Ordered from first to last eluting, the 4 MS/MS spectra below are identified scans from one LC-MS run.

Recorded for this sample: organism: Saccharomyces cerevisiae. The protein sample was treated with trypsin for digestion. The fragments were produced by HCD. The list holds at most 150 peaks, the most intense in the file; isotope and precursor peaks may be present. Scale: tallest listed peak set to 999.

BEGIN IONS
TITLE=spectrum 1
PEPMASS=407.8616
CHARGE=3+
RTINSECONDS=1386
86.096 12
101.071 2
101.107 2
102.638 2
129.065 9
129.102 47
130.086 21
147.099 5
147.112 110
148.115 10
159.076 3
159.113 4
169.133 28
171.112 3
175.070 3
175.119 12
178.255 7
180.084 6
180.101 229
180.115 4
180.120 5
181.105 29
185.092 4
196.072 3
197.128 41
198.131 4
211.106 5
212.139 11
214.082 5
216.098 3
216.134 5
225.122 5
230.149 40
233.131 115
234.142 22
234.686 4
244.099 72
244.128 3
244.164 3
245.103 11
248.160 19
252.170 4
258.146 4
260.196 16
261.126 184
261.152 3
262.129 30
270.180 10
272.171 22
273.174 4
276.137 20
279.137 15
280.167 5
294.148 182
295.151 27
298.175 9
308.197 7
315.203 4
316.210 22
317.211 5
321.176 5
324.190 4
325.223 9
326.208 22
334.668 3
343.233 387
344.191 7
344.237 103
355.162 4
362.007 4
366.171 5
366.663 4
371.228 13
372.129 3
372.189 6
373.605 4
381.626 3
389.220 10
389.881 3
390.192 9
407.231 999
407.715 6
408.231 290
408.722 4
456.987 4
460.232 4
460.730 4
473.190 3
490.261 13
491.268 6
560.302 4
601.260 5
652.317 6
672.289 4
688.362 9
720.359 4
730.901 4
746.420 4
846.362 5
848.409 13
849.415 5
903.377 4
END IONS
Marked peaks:
147.112 y1 +K
248.160 y2 +T
720.359 y6
848.409 y8 +GA
460.232 y9^2 +A
129.065 b2 +AG
216.098 b3 +S
129.102 y1-H2O
130.086 y1-NH3
230.149 y2-H2O
101.071 a2
101.107 imm K
148.115 y1+i
460.730 y9^2+i
849.415 y8+i
Leading candidate: AGSSAGANKDDTK
Estimated probability: 90%
Could also be: nothing close

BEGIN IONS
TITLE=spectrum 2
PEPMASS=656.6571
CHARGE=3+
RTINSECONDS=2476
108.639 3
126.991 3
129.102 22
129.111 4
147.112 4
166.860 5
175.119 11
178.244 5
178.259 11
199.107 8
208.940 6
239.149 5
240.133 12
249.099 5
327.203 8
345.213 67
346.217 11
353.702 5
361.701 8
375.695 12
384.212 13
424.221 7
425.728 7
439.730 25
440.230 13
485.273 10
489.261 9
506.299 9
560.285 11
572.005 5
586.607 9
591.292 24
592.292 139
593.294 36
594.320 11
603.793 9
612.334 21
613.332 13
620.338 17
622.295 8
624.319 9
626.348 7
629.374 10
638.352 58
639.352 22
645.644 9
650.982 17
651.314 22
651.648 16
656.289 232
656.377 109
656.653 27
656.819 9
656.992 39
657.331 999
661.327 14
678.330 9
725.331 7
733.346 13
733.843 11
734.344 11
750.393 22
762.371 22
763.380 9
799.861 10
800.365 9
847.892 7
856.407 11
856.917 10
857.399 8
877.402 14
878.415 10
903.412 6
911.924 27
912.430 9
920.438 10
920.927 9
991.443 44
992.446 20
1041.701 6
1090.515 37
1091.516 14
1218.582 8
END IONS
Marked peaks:
175.119 y1 +R
560.285 y4 +QQE
661.327 y5 +T
762.371 y6 +T
877.402 y7 +D
991.443 y8 +N
1090.515 y9 +V
1218.582 y10 +Q
678.330 y11^2 +H
799.861 y13^2 +DQ
856.407 y14^2 +I
920.438 y15^2 +Q
485.273 b4
750.393 b6 +QH
375.695 b6^2
439.730 b7^2 +Q
489.261 b8^2 +V
603.793 b10^2 +ND
733.346 y12-H2O^2
847.892 y14-NH3^2
911.924 y15-NH3^2
239.149 b2-H2O
240.133 b2-NH3
650.982 p-NH3^3
656.653 p^3
440.230 b7^2+i
651.314 p-NH3^3+i
651.648 p-NH3^3+2i
656.992 p^3+i
733.843 y12-H2O^2+i
734.344 y12-H2O^2+2i
763.380 y6+i
800.365 y13^2+i
912.430 y15-NH3^2+i
992.446 y8+i
1091.516 y9+i
Leading candidate: KQIDQHQVNDTTQQER
Estimated probability: 99%
Could also be: nothing close

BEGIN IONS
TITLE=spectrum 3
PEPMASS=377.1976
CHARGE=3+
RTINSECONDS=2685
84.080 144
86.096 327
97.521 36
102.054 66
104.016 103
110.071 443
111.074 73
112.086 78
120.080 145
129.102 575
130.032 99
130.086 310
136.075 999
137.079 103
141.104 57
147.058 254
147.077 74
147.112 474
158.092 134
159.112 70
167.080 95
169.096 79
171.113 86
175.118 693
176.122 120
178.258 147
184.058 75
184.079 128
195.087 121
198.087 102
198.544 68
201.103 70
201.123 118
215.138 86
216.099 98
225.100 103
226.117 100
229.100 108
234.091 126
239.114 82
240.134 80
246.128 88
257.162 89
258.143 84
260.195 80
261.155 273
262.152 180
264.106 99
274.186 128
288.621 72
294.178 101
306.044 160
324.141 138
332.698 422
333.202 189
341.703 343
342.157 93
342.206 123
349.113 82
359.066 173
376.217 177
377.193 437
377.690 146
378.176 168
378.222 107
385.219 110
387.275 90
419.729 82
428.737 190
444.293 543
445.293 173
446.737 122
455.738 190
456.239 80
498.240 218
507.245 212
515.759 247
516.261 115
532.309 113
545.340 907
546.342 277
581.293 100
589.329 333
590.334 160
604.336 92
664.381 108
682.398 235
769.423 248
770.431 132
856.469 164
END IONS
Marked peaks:
175.118 y1 +R
274.186 y2 +V
387.275 y3 +L
444.293 y4 +G
545.340 y5 +T
682.398 y6 +H
341.703 y6^2
769.423 y7 +S
385.219 y7^2
856.469 y8 +S
428.737 y8^2
515.759 y9^2 +C[+71.0371]
158.092 y1-NH3
257.162 y2-NH3
664.381 y6-H2O
332.698 y6-H2O^2
419.729 y8-H2O^2
507.245 y9-NH3^2
246.128 a2
171.113 int. GL
225.100 int. SH
239.114 int. HT
86.096 imm L/I
110.071 imm H
112.086 imm R-NH3
111.074 imm H+i
176.122 y1+i
333.202 y6-H2O^2+i
342.206 y6^2+i
445.293 y4+i
516.261 y9^2+i
546.342 y5+i
770.431 y7+i
Leading candidate: VC[+71.0371]SSHTGLVR
Estimated probability: 90%
Could also be: nothing close

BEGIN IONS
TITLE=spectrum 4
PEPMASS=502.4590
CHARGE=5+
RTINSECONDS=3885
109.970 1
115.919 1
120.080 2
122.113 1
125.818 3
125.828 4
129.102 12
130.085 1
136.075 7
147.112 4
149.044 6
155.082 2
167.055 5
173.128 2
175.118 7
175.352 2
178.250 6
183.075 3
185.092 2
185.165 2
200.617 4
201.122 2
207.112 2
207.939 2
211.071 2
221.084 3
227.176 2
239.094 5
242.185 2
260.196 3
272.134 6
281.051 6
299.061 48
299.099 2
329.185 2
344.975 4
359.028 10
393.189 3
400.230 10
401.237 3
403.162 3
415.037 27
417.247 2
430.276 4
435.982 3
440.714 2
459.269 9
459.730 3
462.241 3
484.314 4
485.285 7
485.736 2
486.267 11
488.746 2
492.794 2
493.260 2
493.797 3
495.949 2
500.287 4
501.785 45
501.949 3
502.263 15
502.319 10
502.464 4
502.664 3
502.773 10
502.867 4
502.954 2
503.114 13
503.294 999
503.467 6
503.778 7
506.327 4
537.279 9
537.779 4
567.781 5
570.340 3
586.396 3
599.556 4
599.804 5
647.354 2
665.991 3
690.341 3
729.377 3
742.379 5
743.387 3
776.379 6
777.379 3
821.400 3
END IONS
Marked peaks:
175.118 y1 +R
400.230 y3 +PQ
200.617 y3^2
570.340 y5 +GL
742.379 y7 +GD
488.746 y9^2 +PH
537.279 y10^2 +P
242.185 b2 +LK
329.185 b6^2
665.991 b18^3
120.080 imm F
401.237 y3+i
537.779 y10^2+i
743.387 y7+i
Leading candidate: LKDKDGNEFM[+15.9949]LKPPHGDGLPQR
Estimated probability: 90%
Could also be: nothing close